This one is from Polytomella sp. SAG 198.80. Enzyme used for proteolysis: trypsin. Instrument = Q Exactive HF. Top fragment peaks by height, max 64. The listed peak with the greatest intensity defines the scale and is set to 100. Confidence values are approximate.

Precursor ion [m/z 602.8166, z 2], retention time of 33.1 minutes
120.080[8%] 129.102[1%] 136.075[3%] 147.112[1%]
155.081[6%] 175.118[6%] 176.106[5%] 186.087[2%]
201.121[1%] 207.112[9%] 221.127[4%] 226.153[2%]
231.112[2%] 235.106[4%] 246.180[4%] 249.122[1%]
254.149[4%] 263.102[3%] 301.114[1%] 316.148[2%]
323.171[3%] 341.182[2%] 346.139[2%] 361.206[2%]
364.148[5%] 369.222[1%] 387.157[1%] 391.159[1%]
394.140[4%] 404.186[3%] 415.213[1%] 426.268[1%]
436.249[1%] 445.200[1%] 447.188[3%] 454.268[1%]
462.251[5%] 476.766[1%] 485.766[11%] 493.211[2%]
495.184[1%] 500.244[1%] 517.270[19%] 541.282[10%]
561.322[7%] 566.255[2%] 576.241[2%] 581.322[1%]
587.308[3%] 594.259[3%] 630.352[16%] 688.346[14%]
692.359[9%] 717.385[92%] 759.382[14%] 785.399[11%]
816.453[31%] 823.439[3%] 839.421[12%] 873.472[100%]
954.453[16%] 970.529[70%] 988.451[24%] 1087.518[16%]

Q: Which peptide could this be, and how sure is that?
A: SFPGVSIINDR, 99%

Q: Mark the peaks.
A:
175.118,y1
404.186,y3
517.270,y4
630.352,y5
717.385,y6
816.453,y7
873.472,y8
970.529,y9
485.766,y9++
235.106,b2
387.157,y3-NH3
500.244,y4-NH3
207.112,a2
155.081,internal PG
201.121,internal SI
254.149,internal PGV
341.182,internal PGVS
120.080,F immonium
Probable second peptide in the scan: FTDFMVTDVK (2+, m/z 601.79): y1 147.112, y2 246.180, b2 249.122, y3 361.206, b3 364.148, y4 462.251, y5 561.322, y6 692.359, y8 954.453